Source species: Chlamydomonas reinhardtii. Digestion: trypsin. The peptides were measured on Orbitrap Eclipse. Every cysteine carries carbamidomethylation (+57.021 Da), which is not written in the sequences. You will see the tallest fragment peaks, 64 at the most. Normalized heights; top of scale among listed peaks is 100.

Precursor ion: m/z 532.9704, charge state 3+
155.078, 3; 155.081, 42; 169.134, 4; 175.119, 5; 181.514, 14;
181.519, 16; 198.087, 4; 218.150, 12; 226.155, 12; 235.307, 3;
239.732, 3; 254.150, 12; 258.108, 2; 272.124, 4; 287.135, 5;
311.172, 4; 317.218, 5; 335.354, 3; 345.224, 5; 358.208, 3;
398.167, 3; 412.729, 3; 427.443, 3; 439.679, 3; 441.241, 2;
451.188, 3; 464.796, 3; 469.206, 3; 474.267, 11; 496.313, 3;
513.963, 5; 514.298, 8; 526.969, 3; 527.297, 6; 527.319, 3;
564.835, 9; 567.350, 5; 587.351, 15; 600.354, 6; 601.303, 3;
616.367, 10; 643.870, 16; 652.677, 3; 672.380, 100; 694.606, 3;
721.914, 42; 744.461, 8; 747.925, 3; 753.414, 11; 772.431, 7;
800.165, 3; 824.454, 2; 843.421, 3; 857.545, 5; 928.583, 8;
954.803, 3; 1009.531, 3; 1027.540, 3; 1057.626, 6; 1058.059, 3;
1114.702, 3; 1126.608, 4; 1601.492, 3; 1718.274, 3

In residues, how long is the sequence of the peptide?
It contains 17 residues.

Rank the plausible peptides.
- GPVGSAAEALKDALVAK: secure

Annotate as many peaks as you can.
y2 at 218.15, y3 at 317.22, y6 at 616.37, y7 at 744.46, y8 at 857.55, y9 at 928.58, y9(2+) at 464.80, y10 at 1057.63, y11(2+) at 564.84, y12(2+) at 600.35, y13(2+) at 643.87, y14(2+) at 672.38, y15(2+) at 721.91, y16(3+) at 513.96, b2 at 155.08, b3 at 254.15, b4 at 311.17, a3 at 226.16, prec-H2O(3+) at 526.97, prec-NH3(3+) at 527.30, internal AAE at 272.12, internal GSAA at 287.14, y16(3+) 13C at 514.30
Probably mixed in: TPLALAGEAGQLEAVR, 3+, precursor 532.63. Ions: y1 at 175.12, y3 at 345.22, y4 at 474.27, b5 at 496.31, b6 at 567.35, y5 at 587.35, b8 at 753.41, y7 at 772.43, b9 at 824.45, b11 at 1009.53